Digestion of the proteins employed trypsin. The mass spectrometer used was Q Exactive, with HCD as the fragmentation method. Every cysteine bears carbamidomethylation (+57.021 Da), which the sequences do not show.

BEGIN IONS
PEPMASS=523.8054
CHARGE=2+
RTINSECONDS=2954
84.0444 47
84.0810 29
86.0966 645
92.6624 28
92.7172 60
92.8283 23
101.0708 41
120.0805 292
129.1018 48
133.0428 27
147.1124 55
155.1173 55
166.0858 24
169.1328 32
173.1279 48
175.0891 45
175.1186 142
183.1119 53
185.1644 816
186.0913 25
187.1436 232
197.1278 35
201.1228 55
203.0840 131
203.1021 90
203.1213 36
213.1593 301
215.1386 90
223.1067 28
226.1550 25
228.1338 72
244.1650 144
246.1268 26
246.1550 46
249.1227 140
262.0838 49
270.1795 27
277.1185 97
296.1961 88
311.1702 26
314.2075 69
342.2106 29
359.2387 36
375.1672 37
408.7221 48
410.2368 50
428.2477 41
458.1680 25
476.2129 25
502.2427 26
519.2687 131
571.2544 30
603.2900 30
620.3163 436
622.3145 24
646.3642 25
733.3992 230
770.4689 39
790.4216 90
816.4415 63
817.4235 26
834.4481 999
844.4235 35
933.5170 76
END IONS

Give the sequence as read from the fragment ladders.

The precursor at m/z 523.8054, charge 2+, has a neutral mass of 1045.596 Da.

y ladder (C-terminus first), start = water + proton (19.018):
y1 175.1186: +156.1008 = R
y2 246.1550: +71.0364 = A
y3 359.2387: +113.0837 = L/I
y4 519.2687: +160.0300 = C(+57.02)
y5 620.3163: +101.0476 = T
y6 733.3992: +113.0829 = L/I
y7 834.4481: +101.0489 = T
y8 933.5170: +99.0689 = V
Whole peptide (MH+) minus the last y ion: 113.09 = L/I

From a start of one proton (1.007), the b ions read from the N-terminal end:
b2 213.1593: +212.1520 = a gap that fits L/I + V (order open)
b3 314.2075: +101.0482 = T

Result: LVTLTCLAR, 1045.595 Da (calculated). The ladders do not distinguish L from I.

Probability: 99%
Annotation:
| m/z | ion |
|---|---|
| 86.10 | imm. L/I |
| 133.04 | imm. C(cam) |
| 173.13 | int(VT-CO) |
| 175.12 | y1 |
| 183.11 | int(VT-H2O) |
| 185.16 | a2 |
| 187.14 | int(TL-CO) |
| 197.13 | int(TL-H2O) |
| 201.12 | int(VT) |
| 213.16 | b2 |
| 215.14 | int(TL) |
| 246.16 | y2 |
| 262.08 | int(TC) |
| 296.20 | b3-H2O |
| 314.21 | b3 |
| 342.21 | y3-NH3 |
| 359.24 | y3 |
| 375.17 | int(LTC) |
| 408.72 | y7-H2O^2+ |
| 476.21 | int(TLTC) |
| 502.24 | y4-NH3 |
| 519.27 | y4 |
| 603.29 | y5-NH3 |
| 620.32 | y5 |
| 733.40 | y6 |
| 816.44 | y7-H2O |
| 817.42 | y7-NH3 |
| 834.45 | y7 |
| 933.52 | y8 |